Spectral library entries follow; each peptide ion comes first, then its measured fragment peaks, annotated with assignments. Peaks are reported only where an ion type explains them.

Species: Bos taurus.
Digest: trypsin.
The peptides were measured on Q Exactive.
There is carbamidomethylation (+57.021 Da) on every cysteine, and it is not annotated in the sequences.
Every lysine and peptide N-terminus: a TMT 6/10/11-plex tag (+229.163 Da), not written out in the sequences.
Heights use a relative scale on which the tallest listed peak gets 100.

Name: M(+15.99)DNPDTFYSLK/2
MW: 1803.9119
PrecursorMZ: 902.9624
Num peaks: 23
120.081 11 imm. F
136.076 18 imm. Y
230.170 91 cleaved tag
296.125 2 internal-PDT-18
314.135 2 internal-PDT
376.276 39 y1
377.207 2 b1
428.235 25 b2-64
489.360 8 y2
492.233 5 b2
542.277 13 b3-64
576.392 13 y3
606.277 4 b3
739.456 7 y4
754.355 13 b5-64
818.348 2 b5
870.964 100 precursor-64^2+
886.529 5 y5
893.965 2 precursor-18^2+
987.570 10 y6
1002.471 4 b7-64
1199.651 10 y8
1313.702 6 y9
Chance of being right: 99%

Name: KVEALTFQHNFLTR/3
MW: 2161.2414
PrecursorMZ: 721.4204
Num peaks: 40
101.071 11 imm. Q
102.055 4 imm. E
110.072 75 imm. H
112.087 4 imm. R-17
120.081 26 imm. F
158.092 7 y1-17
175.119 33 y1
230.170 100 cleaved tag
252.110 8 internal-HN
259.141 4 y2-17
266.124 4 internal-QH
276.167 7 y2
294.218 6 b1^2+
389.250 4 y3
394.215 7 y6^2+
408.273 42 b3^2+
443.792 28 b4^2+
500.333 22 b5^2+
536.317 8 y4
541.853 15 b6-18^2+
550.858 27 b6^2+
587.433 5 b1
624.396 8 b7^2+
650.361 14 y5
688.421 20 b8^2+
715.417 9 precursor-18^3+
715.748 19 precursor-17^3+
787.420 22 y6
813.972 3 b10^2+
815.544 6 b3
886.578 8 b4
898.447 5 y7-17
915.480 15 y7
999.662 5 b5
1062.542 14 y8
1100.708 3 b6
1163.596 14 y9
1276.678 6 y10
1347.709 6 y11
1476.750 4 y12
Chance of being right: 99%